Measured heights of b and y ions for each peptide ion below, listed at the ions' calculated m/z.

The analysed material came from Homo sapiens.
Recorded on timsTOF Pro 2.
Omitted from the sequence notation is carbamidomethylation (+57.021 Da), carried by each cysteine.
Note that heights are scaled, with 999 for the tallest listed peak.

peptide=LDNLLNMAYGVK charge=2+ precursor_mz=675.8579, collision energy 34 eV
-----
229.118 = 135 "b2"
303.203 = 146 "y3"
343.161 = 379 "b3"
456.245 = 160 "b4"
466.266 = 146 "y4"
537.303 = 50 "y5"
569.329 = 79 "b5"
668.344 = 260 "y6"
683.372 = 70 "b6"
782.387 = 749 "y7"
814.413 = 44 "b7"
885.450 = 76 "b8"
895.471 = 999 "y8"
1008.555 = 70 "y9"
1048.513 = 72 "b9"
1105.535 = 40 "b10"
1122.598 = 169 "y10"
1204.603 = 25 "b11"
1237.625 = 57 "y11"
-----

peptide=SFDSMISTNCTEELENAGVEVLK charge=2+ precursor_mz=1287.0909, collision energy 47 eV
-----
359.265 = 824 "y3"
568.207 = 974 "b5"
587.376 = 337 "y5"
644.398 = 999 "y6"
681.291 = 699 "b6"
715.435 = 674 "y7"
768.323 = 799 "b7"
829.478 = 400 "y8"
869.371 = 262 "b8"
958.520 = 699 "y9"
1200.647 = 287 "y11"
-----

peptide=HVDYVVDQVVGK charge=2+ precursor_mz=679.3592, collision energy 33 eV
-----
204.134 = 529 "y2"
237.135 = 695 "b2"
303.203 = 701 "y3"
352.162 = 457 "b3"
402.271 = 496 "y4"
515.225 = 715 "b4"
530.330 = 999 "y5"
614.293 = 840 "b5"
645.357 = 655 "y6"
713.362 = 146 "b6"
744.425 = 152 "y7"
828.389 = 344 "b7"
843.493 = 443 "y8"
956.447 = 569 "b8"
1006.557 = 542 "y9"
1055.516 = 655 "b9"
1121.584 = 761 "y10"
1154.584 = 245 "b10"
1211.605 = 132 "b11"
1220.652 = 311 "y11"
-----

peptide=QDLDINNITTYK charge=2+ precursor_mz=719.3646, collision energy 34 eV
-----
244.093 = 204 "b2"
310.176 = 35 "y2"
357.177 = 113 "b3"
411.224 = 383 "y3"
472.204 = 355 "b4"
512.271 = 722 "y4"
585.288 = 465 "b5"
625.356 = 185 "y5"
699.331 = 129 "b6"
739.398 = 478 "y6"
813.374 = 72 "b7"
853.441 = 999 "y7"
926.458 = 176 "b8"
966.525 = 119 "y8"
1027.505 = 166 "b9"
1081.552 = 361 "y9"
1194.636 = 342 "y10"
-----

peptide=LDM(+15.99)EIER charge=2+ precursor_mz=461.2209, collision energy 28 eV
-----
229.118 = 45 "b2"
304.162 = 338 "y2"
376.154 = 114 "b3"
417.246 = 878 "y3"
505.196 = 157 "b4"
546.288 = 620 "y4"
618.280 = 105 "b5"
693.324 = 999 "y5"
808.351 = 855 "y6"
-----

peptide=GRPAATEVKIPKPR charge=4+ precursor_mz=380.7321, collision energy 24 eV
-----
272.172 = 545 "y2"
311.183 = 394 "b3"
369.753 = 954 "y6++"
382.220 = 878 "b4"
400.267 = 431 "y3"
453.257 = 825 "b5"
483.808 = 174 "y8++"
497.319 = 999 "y4"
554.305 = 469 "b6"
610.404 = 431 "y5"
738.498 = 757 "y6"
782.416 = 462 "b8"
837.567 = 83 "y7"
-----

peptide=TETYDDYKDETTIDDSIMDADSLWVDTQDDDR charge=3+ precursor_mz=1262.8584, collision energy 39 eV
-----
290.146 = 624 "y2"
520.200 = 583 "y4"
610.235 = 305 "b5"
648.258 = 999 "y5"
725.262 = 361 "b6"
749.306 = 833 "y6"
864.333 = 375 "y7"
888.326 = 652 "b7"
947.910 = 916 "y16++"
963.401 = 319 "y8"
991.426 = 680 "y17++"
1068.944 = 985 "b18++"
1149.481 = 527 "y9"
1161.976 = 513 "b20++"
1219.489 = 736 "b21++"
1260.490 = 555 "b10"
1262.565 = 999 "y10"
1319.547 = 652 "b23++"
1349.597 = 805 "y11"
1462.121 = 541 "b25++"
1464.624 = 347 "y12"
-----

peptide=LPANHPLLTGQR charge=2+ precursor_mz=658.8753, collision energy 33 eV
-----
211.144 = 68 "b2"
360.199 = 52 "y3"
396.224 = 107 "b4"
461.247 = 170 "y4"
533.283 = 433 "b5"
574.331 = 139 "y5"
630.336 = 72 "b6"
687.415 = 140 "y6"
743.420 = 118 "b7"
784.468 = 999 "y7"
856.504 = 58 "b8"
921.526 = 301 "y8"
957.552 = 93 "b9"
1014.573 = 13 "b10"
1035.569 = 190 "y9"
1106.607 = 70 "y10"
1142.632 = 55 "b11"
1203.659 = 24 "y11"
-----

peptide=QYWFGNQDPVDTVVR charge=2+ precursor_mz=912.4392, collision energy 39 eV
-----
292.129 = 512 "b2"
373.256 = 371 "y3"
474.303 = 619 "y4"
478.208 = 454 "b3"
589.330 = 462 "y5"
625.277 = 429 "b4"
682.298 = 339 "b5"
785.452 = 999 "y7"
796.341 = 371 "b6"
900.479 = 322 "y8"
924.400 = 182 "b7"
1028.537 = 347 "y9"
1039.427 = 537 "b8"
1142.580 = 314 "y10"
1199.601 = 413 "y11"
1235.548 = 355 "b10"
1346.670 = 603 "y12"
1350.575 = 339 "b11"
1532.749 = 198 "y13"
-----

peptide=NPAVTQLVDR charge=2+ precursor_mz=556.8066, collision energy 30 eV
-----
212.103 = 224 "b2"
283.140 = 275 "b3"
290.146 = 220 "y2"
382.208 = 193 "b4"
389.214 = 362 "y3"
483.256 = 283 "b5"
502.298 = 252 "y4"
630.357 = 252 "y5"
724.399 = 83 "b7"
731.405 = 999 "y6"
830.473 = 527 "y7"
901.510 = 433 "y8"
938.494 = 173 "b9"
998.563 = 145 "y9"
-----

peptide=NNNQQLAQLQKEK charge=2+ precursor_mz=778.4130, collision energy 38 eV
-----
229.093 = 69 "b2"
404.250 = 520 "y3"
471.195 = 236 "b4"
532.309 = 250 "y4"
599.253 = 479 "b5"
645.393 = 999 "y5"
712.337 = 160 "b6"
773.452 = 319 "y6"
844.489 = 992 "y7"
911.433 = 76 "b8"
957.573 = 583 "y8"
1085.631 = 312 "y9"
1213.690 = 326 "y10"
-----

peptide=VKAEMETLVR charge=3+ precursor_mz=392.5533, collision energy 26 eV
-----
274.187 = 636 "y2"
374.705 = 825 "y6++"
387.271 = 689 "y3"
428.250 = 348 "b4"
488.319 = 999 "y4"
538.792 = 530 "y9++"
559.291 = 553 "b5"
617.362 = 689 "y5"
688.333 = 462 "b6"
748.402 = 401 "y6"
789.381 = 628 "b7"
877.445 = 257 "y7"
-----

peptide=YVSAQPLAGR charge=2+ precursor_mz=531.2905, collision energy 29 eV
-----
263.139 = 194 "b2"
303.178 = 307 "y3"
350.171 = 85 "b3"
416.262 = 201 "y4"
421.208 = 82 "b4"
513.314 = 849 "y5"
549.267 = 351 "b5"
641.373 = 470 "y6"
646.320 = 188 "b6"
712.410 = 314 "y7"
759.404 = 106 "b7"
799.442 = 999 "y8"
830.441 = 157 "b8"
898.510 = 181 "y9"
-----

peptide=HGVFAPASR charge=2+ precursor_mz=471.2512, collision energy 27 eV
-----
294.156 = 588 "b3"
501.278 = 520 "y5"
512.262 = 999 "b5"
648.346 = 479 "y6"
680.352 = 571 "b7"
747.415 = 579 "y7"
804.436 = 311 "y8"
-----